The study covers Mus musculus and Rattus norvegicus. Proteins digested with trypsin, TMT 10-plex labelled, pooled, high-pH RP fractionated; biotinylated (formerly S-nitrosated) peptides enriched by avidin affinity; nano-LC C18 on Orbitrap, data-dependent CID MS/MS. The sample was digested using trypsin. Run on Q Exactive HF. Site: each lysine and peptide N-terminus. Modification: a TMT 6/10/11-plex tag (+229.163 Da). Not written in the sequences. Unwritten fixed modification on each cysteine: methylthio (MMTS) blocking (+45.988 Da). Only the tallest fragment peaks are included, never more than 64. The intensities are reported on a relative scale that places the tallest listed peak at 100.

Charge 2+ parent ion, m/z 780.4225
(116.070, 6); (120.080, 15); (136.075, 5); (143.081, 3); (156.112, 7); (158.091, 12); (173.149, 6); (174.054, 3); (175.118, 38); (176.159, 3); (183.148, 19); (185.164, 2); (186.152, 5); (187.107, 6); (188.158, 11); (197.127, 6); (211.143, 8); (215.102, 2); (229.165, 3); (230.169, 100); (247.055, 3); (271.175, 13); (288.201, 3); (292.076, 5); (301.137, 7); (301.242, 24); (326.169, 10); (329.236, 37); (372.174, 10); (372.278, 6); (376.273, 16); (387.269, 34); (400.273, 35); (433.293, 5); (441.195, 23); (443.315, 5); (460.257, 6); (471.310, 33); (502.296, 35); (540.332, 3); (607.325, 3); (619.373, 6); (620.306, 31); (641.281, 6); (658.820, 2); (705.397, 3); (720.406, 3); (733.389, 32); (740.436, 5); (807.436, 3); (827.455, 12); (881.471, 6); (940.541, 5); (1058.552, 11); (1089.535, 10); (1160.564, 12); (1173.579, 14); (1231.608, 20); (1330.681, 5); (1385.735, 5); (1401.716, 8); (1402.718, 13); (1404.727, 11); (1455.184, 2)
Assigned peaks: {"175.118": "y1+ +R", "288.201": "y2+ +L", "387.269": "y3+ +V", "502.296": "y4+ +D", "827.455": "y7+ +PID", "940.541": "y8+ +L", "1089.535": "y9+ +C", "1160.564": "y10+ +A", "1231.608": "y11+ +A", "329.236": "b1+ +V", "400.273": "b2+ +A", "471.310": "b3+ +A", "620.306": "b4+ +C", "733.389": "b5+ +L", "1058.552": "b8+ +PID", "1173.579": "b9+ +D", "1385.735": "b11+ +VL", "158.091": "y1-NH3+", "271.175": "y2-NH3+", "301.242": "a1+", "372.278": "a2+", "443.315": "a3+", "705.397": "a5+", "143.081": "int. AA", "183.148": "int. LP-CO", "187.107": "int. DV-CO", "211.143": "int. LP", "215.102": "int. DV", "292.076": "int. AAC", "326.169": "int. PID", "441.195": "int. PIDD", "230.169": "tag ion"}
Top candidate: VAACLPIDDVLR
Est. probability: 0.99
Mods: only the fixed ones | Precursor mass error: -7.0 ppm | Intensity explained: 76% | Measured neutral mass: 1558.830 Da | Stretches of unproven order: P6-D8